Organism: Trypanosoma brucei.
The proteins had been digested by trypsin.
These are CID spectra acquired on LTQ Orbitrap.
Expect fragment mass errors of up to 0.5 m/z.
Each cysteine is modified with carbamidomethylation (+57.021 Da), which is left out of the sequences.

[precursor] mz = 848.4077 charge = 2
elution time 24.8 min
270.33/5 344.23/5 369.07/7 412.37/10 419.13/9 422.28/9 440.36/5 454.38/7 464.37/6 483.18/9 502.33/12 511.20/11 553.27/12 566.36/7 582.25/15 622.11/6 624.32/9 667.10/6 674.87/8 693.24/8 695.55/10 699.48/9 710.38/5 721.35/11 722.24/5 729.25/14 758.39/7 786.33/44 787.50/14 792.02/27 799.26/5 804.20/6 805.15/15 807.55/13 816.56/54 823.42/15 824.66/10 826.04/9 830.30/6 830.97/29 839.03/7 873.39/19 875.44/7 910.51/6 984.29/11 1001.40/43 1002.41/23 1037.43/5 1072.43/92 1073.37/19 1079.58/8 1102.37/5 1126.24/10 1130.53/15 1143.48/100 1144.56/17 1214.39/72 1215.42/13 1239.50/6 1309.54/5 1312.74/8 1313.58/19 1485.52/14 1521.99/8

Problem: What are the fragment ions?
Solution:
| m/z | ion |
|---|---|
| 419.13 | y3 |
| 566.36 | y4 |
| 729.25 | y5 |
| 786.33 | y6 |
| 873.39 | y7 |
| 1001.40 | y8 |
| 1072.43 | y9 |
| 1143.48 | y10 |
| 1214.39 | y11 |
| 1313.58 | y12 |
| 693.24 | y13++ |
| 1485.52 | y14 |
| 792.02 | y15++ |
| 553.27 | b6 |
| 624.32 | b7 |
| 823.42 | b9 |
| 910.51 | b10 |
| 1130.53 | b12 |
| 984.29 | y8-NH3 |
| 464.37 | b5-H2O |
| 454.38 | a5 |
| 787.50 | y6 isotope |
| 1002.41 | y8 isotope |
| 1073.37 | y9 isotope |
| 1144.56 | y10 isotope |
| 1215.42 | y11 isotope |

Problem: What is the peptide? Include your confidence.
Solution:
1. IPTAVAAAQSGYM[Oxidation]EDR, 0.99